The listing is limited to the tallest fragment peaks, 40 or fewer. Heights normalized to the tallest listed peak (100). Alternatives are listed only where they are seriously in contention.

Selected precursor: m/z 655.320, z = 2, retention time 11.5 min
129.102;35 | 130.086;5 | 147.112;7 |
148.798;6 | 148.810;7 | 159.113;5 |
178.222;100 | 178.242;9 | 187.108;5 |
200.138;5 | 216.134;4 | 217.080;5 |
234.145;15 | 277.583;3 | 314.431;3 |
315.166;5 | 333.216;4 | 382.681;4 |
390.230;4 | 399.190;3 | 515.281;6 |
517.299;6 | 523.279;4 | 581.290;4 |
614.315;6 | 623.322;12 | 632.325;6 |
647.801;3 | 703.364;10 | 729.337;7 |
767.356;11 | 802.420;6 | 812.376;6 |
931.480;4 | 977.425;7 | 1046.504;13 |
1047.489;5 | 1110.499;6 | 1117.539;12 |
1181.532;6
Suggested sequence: KADEVADTM[+15.9949]VSK
Chance of being right: 0.99
Mods: oxidation on M9; Molecular formula: C53H92N14O22S; Explained intensity: 52%; Neutral mass: 1308.625 Da
Peaks accounted for: 147.11 [y1] | 234.15 [y2] | 333.22 [y3] | 581.29 [y5] | 767.36 [y7] | 1110.50 [y10] | 1181.53 [y11] | 200.14 [b2] | 315.17 [b3] | 614.32 [b6] | 729.34 [b7] | 977.43 [b9] | 129.10 [y1-18] | 130.09 [y1-17] | 216.13 [y2-18] | 517.30 [y5-64] | 632.33 [y6-64] | 703.36 [y7-64] | 1046.50 [y10-64] | 1117.54 [y11-64] | 812.38 [b8-18] | 623.32 [precursor-64^2+]

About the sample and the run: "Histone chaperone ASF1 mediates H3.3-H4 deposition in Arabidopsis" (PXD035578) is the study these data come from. Taxon: Arabidopsis thaliana. Sample conditions: strain: Col-0; method: IP-MS, 140 min gradient, Orbitrap. The peptides result from digestion with trypsin. Fragmentation was done with HCD.